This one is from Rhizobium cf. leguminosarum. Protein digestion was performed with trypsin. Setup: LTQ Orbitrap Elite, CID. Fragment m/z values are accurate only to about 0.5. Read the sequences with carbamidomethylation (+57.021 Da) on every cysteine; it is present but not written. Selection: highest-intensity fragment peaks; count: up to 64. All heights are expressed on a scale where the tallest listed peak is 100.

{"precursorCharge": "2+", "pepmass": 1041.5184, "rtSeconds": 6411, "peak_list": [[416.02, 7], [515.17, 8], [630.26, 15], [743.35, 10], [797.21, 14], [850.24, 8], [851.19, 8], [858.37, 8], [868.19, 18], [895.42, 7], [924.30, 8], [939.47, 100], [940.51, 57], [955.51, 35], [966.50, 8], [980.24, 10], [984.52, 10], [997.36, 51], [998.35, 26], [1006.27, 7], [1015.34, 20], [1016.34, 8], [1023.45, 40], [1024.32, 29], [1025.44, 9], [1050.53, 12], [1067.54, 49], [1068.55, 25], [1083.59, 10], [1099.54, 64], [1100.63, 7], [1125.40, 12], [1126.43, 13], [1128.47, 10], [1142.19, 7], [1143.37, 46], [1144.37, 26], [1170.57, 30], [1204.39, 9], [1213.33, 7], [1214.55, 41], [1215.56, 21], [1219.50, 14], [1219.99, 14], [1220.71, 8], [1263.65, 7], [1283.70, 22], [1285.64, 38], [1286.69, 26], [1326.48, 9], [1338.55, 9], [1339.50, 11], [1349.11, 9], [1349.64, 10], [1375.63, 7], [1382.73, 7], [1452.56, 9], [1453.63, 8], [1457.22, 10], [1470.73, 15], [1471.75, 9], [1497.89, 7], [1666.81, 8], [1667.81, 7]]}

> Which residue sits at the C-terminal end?
Arginine, written R.

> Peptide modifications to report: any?
No modification to report.

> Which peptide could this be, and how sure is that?
AYDFDGQAFQPVLDVLQR (99%)

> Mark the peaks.
y4: 515.17
y5: 630.26
y6: 743.35
y8: 939.47
y9: 1067.54
y10: 1214.55
y11: 1285.64
y13: 1470.73
y16++: 924.30
b7: 797.21
b8: 868.19
b9: 1015.34
b10: 1143.37
b12: 1339.50
b13: 1452.56
b15: 1666.81
y9-NH3: 1050.53
b8-H2O: 850.24
b8-NH3: 851.19
b9-H2O: 997.36
b10-H2O: 1125.40
b10-NH3: 1126.43
y8 isotope: 940.51
b9 isotope: 1016.34
y9 isotope: 1068.55
b10 isotope: 1144.37
y10 isotope: 1215.56
y11 isotope: 1286.69
y13 isotope: 1471.75
b15 isotope: 1667.81

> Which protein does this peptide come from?
CtpF protein (A4A59_22920, A0A154IFA0, Rhizobium leguminosarum), residues 260 to 277; number of other genes with the same peptide: 16.